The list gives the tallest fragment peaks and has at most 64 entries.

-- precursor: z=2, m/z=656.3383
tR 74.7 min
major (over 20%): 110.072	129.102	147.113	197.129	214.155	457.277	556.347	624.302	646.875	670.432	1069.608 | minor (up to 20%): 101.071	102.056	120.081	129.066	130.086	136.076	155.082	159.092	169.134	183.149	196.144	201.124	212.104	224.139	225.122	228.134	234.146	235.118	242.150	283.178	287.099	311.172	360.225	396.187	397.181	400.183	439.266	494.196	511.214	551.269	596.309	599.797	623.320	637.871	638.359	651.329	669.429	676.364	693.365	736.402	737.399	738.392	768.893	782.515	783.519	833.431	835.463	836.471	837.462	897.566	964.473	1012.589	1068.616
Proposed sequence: LPHMVQWWSK, 90%
Calculated monoisotopic mass: 1310.6594 Da
Share of listed intensity explained: 19%
Source protein: 7-methylguanosine phosphate-specific 5'-nucleotidase (Nt5c3b, Q3UFY7)
Protein's organism: Mus musculus
Residues the ladder does not order: V5-W8
What each peak is:
129.102  y1-H2O+
147.113  y1+
110.072  imm H
130.086  y1-NH3+
551.269  y8++
101.071  imm Q
183.149  a2+
964.473  y7+
159.092  imm W
599.797  y9++
234.146  y2+
833.431  y6+
Probable co-eluting peptide: QIGDNLIVPGGVK [z=2] - b2+ 242.150, y4+ 360.225, y5+ 457.277, y6+ 556.347, y7+ 669.429, y8+ 782.515

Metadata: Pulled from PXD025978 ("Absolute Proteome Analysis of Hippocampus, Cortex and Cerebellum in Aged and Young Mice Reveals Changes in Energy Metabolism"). The analysed material came from Mus musculus. Conditions of this sample: strain: C57BL/10J; extract: SDS lysate, MED FASP LysC and trypsin digest. The protein sample was treated with trypsin for digestion. Instrument: Q Exactive HF; fragmentation: HCD.